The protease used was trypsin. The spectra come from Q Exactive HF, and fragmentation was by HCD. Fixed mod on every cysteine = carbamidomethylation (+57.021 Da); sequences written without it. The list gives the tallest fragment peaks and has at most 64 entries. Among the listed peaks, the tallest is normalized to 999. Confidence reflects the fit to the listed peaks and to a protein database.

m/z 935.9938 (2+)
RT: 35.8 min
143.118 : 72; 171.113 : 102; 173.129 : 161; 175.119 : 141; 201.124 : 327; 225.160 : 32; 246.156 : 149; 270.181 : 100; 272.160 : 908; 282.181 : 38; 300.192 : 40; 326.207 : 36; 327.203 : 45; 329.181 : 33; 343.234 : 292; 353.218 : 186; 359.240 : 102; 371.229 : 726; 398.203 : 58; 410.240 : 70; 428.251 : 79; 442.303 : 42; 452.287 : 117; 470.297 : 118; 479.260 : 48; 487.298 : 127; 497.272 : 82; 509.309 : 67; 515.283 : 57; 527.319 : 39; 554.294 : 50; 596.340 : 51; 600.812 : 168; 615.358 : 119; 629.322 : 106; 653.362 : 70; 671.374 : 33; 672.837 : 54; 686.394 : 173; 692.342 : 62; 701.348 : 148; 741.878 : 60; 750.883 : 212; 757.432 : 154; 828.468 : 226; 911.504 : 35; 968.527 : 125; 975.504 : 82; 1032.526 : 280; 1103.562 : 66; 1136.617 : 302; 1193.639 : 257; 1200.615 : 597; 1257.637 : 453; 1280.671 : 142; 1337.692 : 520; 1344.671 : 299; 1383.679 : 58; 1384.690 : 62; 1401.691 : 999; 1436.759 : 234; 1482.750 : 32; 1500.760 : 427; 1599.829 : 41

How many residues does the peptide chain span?
Length: 20 residues.

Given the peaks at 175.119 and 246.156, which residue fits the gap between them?
A gap of 71.037 fits alanine (A), residue mass 71.037.

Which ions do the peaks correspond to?
y1 at 175.12; y2 at 246.16; y3 at 359.24; y4 at 487.30; y5 at 615.36; y6 at 686.39; y7 at 757.43; y8 at 828.47; y9 at 975.50; y10 at 1032.53; y11 at 1103.56; y12 at 1200.62; y12^2 at 600.81; y13 at 1257.64; y13^2 at 629.32; y14 at 1344.67; y14^2 at 672.84; y15 at 1401.69; y15^2 at 701.35; y16 at 1500.76; y16^2 at 750.88; y17 at 1599.83; b2 at 201.12; b3 at 272.16; b4 at 371.23; b5 at 470.30; b6 at 527.32; b8 at 671.37; b16 at 1384.69; y9-CH4SO at 911.50; y10-CH4SO at 968.53; y12-CH4SO at 1136.62; y13-CH4SO at 1193.64; y14-CH4SO at 1280.67; y15-CH4SO at 1337.69; y15-H2O at 1383.68; y15-H2O^2 at 692.34; y16-CH4SO at 1436.76; y16-H2O at 1482.75; y16-H2O^2 at 741.88; b4-H2O at 353.22; b5-H2O at 452.29; b6-H2O at 509.31; b7-H2O at 596.34; b8-H2O at 653.36; a2 at 173.13; a4 at 343.23; a5 at 442.30; int(VA-CO) at 143.12; int(VA) at 171.11; int(VAV) at 270.18; int(AVVG) at 327.20

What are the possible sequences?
{"TVAVVGSGPAGM(ox)AAAQQLAR": "confident, 99%"}

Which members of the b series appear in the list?
b2, b3, b4, b5, b6, b8 and b16.

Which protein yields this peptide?
Glutamate synthase [NADPH] small chain (gltD, Q0K673), residues 145 to 164.